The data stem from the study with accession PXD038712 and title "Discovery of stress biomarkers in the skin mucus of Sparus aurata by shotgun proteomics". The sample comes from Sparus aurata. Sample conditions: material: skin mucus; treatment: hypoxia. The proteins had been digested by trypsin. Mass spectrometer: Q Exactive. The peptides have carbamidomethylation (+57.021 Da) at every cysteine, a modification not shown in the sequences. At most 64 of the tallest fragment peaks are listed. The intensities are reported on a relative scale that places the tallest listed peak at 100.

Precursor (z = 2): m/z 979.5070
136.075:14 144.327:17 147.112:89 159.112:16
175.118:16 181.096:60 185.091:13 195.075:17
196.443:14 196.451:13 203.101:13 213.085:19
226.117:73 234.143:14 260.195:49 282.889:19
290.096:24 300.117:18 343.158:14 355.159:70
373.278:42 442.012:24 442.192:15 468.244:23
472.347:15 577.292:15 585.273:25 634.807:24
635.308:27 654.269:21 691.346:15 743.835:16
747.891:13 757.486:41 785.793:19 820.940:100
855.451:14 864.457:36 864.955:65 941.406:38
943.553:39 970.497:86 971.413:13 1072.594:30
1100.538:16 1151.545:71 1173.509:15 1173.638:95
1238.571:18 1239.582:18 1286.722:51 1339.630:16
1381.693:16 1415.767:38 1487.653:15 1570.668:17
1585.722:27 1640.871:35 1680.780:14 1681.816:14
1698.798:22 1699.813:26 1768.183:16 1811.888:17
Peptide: ETSPQELTEADREVLLK 0.99
Modified residues: none; Molecular formula: C83H140N22O32; Monoisotopic mass: 1957.0004 Da; Backbone bonds with an ion: 12 of 16; Observed mass: 1956.999 Da
Ions assigned:
y1: 147.112
SP internal: 185.091
a2: 203.101
b2-18: 213.085
PQ internal: 226.117
y2: 260.195
b3-18: 300.117
PQE internal: 355.159
y3: 373.278
SPQE internal: 442.192
PQEL internal: 468.244
y4: 472.347
b6-18: 654.269
b13^2: 743.835
y6: 757.486
y14^2: 820.940
y15-18^2: 855.451
y15^2: 864.457
y15^2 iso1: 864.955
y8: 943.553
precursor-18^2: 970.497
y9: 1072.594
y10: 1173.638
y11: 1286.722
y12: 1415.767
b14: 1585.722
y14: 1640.871
b15-18: 1680.780
b15: 1698.798
b15 iso1: 1699.813
b16: 1811.888